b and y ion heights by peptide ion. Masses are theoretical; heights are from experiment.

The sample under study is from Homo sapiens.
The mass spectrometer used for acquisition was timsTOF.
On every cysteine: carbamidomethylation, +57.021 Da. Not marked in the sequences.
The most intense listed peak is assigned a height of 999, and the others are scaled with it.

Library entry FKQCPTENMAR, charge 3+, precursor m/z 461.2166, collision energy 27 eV
> m/z=377.197 rel=887 label=y3
> m/z=404.229 rel=591 label=b3
> m/z=491.239 rel=285 label=y4
> m/z=564.260 rel=662 label=b4
> m/z=620.282 rel=836 label=y5
> m/z=721.330 rel=999 label=y6
> m/z=762.360 rel=520 label=b6
> m/z=818.383 rel=560 label=y7
> m/z=891.403 rel=581 label=b7
> m/z=978.413 rel=347 label=y8

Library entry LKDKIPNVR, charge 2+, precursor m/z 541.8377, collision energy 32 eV
> m/z=357.213 rel=161 label=b3
> m/z=485.283 rel=999 label=y4
> m/z=485.308 rel=115 label=b4
> m/z=598.367 rel=120 label=y5
> m/z=598.392 rel=205 label=b5
> m/z=726.462 rel=310 label=y6
> m/z=841.489 rel=618 label=y7
> m/z=908.556 rel=87 label=b8
> m/z=969.584 rel=177 label=y8

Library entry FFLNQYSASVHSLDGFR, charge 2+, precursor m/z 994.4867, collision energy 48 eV
> m/z=295.144 rel=999 label=b2
> m/z=379.209 rel=698 label=y3
> m/z=408.228 rel=746 label=b3
> m/z=522.271 rel=289 label=b4
> m/z=607.320 rel=253 label=y5
> m/z=694.352 rel=674 label=y6
> m/z=831.411 rel=307 label=y7
> m/z=900.425 rel=307 label=b7
> m/z=930.479 rel=253 label=y8
> m/z=1058.494 rel=211 label=b9
> m/z=1088.548 rel=349 label=y10
> m/z=1175.580 rel=162 label=y11
> m/z=1338.644 rel=193 label=y12
> m/z=1609.765 rel=235 label=b14

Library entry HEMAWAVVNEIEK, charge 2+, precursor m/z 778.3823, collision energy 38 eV
> m/z=267.109 rel=858 label=b2
> m/z=276.155 rel=690 label=y2
> m/z=389.239 rel=460 label=y3
> m/z=398.149 rel=999 label=b3
> m/z=469.186 rel=610 label=b4
> m/z=518.282 rel=469 label=y4
> m/z=632.325 rel=760 label=y5
> m/z=655.266 rel=416 label=b5
> m/z=726.303 rel=310 label=b6
> m/z=731.393 rel=442 label=y6
> m/z=825.371 rel=583 label=b7
> m/z=830.462 rel=521 label=y7
> m/z=901.499 rel=477 label=y8
> m/z=924.440 rel=265 label=b8
> m/z=1038.483 rel=619 label=b9
> m/z=1087.578 rel=203 label=y9
> m/z=1158.615 rel=610 label=y10
> m/z=1167.525 rel=239 label=b10
> m/z=1289.656 rel=88 label=y11

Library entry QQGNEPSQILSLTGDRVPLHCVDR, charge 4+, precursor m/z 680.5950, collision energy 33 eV
> m/z=549.245 rel=622 label=y4
> m/z=557.231 rel=580 label=b5
> m/z=662.333 rel=719 label=y11^2+
> m/z=712.857 rel=782 label=y12^2+
> m/z=741.316 rel=454 label=b7
> m/z=769.399 rel=629 label=y13^2+
> m/z=812.915 rel=719 label=y14^2+
> m/z=869.375 rel=566 label=b8
> m/z=869.457 rel=999 label=y15^2+
> m/z=896.441 rel=440 label=y7
> m/z=925.999 rel=594 label=y16^2+
> m/z=990.028 rel=929 label=y17^2+
> m/z=995.509 rel=259 label=y8
> m/z=1033.544 rel=755 label=y18^2+
> m/z=1082.071 rel=629 label=y19^2+

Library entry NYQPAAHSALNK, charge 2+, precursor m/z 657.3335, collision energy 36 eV
> m/z=406.172 rel=999 label=b3
> m/z=532.309 rel=666 label=y5
> m/z=574.262 rel=522 label=b5
> m/z=669.368 rel=720 label=y6
> m/z=740.405 rel=387 label=y7
> m/z=908.495 rel=450 label=y9
> m/z=1036.553 rel=531 label=y10

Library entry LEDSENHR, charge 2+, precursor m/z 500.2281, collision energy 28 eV
> m/z=358.161 rel=388 label=b3
> m/z=426.221 rel=999 label=y3
> m/z=555.263 rel=813 label=y4
> m/z=642.295 rel=617 label=y5
> m/z=757.322 rel=835 label=y6
> m/z=886.365 rel=126 label=y7

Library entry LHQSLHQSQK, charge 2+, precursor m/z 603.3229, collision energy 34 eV
> m/z=251.150 rel=954 label=b2
> m/z=362.203 rel=581 label=y3
> m/z=379.209 rel=463 label=b3
> m/z=466.241 rel=572 label=b4
> m/z=490.262 rel=654 label=y4
> m/z=579.325 rel=590 label=b5
> m/z=627.321 rel=999 label=y5
> m/z=716.384 rel=754 label=b6
> m/z=740.405 rel=890 label=y6
> m/z=827.437 rel=826 label=y7
> m/z=844.442 rel=554 label=b7
> m/z=955.496 rel=490 label=y8
> m/z=1059.533 rel=509 label=b9
> m/z=1092.554 rel=936 label=y9

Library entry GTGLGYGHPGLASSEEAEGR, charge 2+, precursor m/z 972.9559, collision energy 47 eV
> m/z=232.140 rel=500 label=y2
> m/z=606.288 rel=563 label=b7
> m/z=743.347 rel=999 label=b8
> m/z=777.337 rel=606 label=y7
> m/z=864.369 rel=584 label=y8
> m/z=897.421 rel=627 label=b10
> m/z=1010.505 rel=521 label=b11
> m/z=1048.491 rel=553 label=y10
> m/z=1081.542 rel=638 label=b12
> m/z=1105.512 rel=808 label=y11
> m/z=1202.565 rel=96 label=y12

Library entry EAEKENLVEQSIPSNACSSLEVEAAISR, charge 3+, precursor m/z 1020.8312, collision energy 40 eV
> m/z=375.235 rel=550 label=y3
> m/z=446.272 rel=315 label=y4
> m/z=585.786 rel=396 label=b10^2+
> m/z=629.302 rel=476 label=b11^2+
> m/z=646.352 rel=999 label=y6
> m/z=661.324 rel=288 label=y12^2+
> m/z=745.420 rel=436 label=y7
> m/z=814.394 rel=476 label=b7
> m/z=845.907 rel=349 label=y16^2+
> m/z=870.426 rel=563 label=b16^2+
> m/z=874.463 rel=375 label=y8
> m/z=902.449 rel=670 label=y17^2+
> m/z=913.463 rel=329 label=b8
> m/z=945.965 rel=677 label=y18^2+
> m/z=987.547 rel=208 label=y9
> m/z=1009.994 rel=845 label=y19^2+
> m/z=1042.505 rel=168 label=b9
> m/z=1074.516 rel=442 label=y20^2+
> m/z=1074.579 rel=335 label=y10
> m/z=1308.111 rel=402 label=b24^2+
> m/z=1321.642 rel=141 label=y12
> m/z=1370.680 rel=241 label=b12